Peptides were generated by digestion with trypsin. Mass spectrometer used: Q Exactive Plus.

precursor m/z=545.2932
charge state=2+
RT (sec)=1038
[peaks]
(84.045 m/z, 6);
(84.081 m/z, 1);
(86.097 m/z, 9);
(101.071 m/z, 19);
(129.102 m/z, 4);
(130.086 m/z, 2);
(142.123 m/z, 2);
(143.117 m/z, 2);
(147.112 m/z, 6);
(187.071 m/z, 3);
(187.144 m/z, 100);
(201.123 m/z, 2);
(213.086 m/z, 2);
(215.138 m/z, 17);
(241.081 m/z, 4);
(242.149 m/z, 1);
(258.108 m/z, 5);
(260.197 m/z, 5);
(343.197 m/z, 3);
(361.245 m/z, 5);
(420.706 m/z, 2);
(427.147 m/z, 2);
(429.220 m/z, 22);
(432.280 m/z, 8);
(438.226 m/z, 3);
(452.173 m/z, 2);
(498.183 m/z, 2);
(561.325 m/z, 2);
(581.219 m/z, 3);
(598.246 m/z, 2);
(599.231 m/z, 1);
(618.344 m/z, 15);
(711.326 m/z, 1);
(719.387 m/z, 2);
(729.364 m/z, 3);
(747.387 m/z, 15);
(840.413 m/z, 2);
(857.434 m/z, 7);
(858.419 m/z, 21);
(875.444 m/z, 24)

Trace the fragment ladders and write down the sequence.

Converting the precursor at m/z 545.2932 (2+) to neutral mass gives 1088.572 Da.

y series (read from the C-terminus; start 19.018, water plus a proton):
y1 147.112: +128.094 = K
y2 260.197: +113.085 = L/I
y3 361.245: +101.048 = T
y4 432.280: +71.035 = A
y5 561.325: +129.045 = E
y6 618.344: +57.019 = G
y7 747.387: +129.043 = E
y8 875.444: +128.057 = Q
MH+ - last y ion: 214.14 = a gap that may be L/I + T (this step gives no order)

In the b series, reading runs from the N-terminus and begins at a proton (1.007):
b2 215.138: +214.131 = a gap that may be L/I + T (this step gives no order)
b3 343.197: +128.059 = Q

These steps get as far as [214.131 Da]QEGEATLK, leaving the gaps open. Leu and Ile weigh the same, so both are written L.

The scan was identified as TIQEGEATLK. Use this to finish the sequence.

214.131 Da is TI, whose residues add up to 214.132.
Its calculated mass is 1088.571 Da, and the precursor gives 1088.572.

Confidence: 99%
Ions assigned: 187.144 is a2, 875.444 is y8, 429.220 is y8-H2O++, 858.419 is y8-NH3, 101.071 is Q immonium, 215.138 is b2, 618.344 is y6, 747.387 is y7, 86.097 is L/I immonium, 432.280 is y4, 857.434 is y8-H2O, 84.045 is E-H2O immonium, 147.112 is y1, 258.108 is internal-QE, 361.245 is y3, 260.197 is y2, 129.102 is y1-H2O, 187.071 is internal-EG, 343.197 is b3, 438.226 is y8++, 130.086 is y1-NH3, 561.325 is y5, 84.081 is K-NH3 immonium, 242.149 is internal-IQ, 711.326 is b7-H2O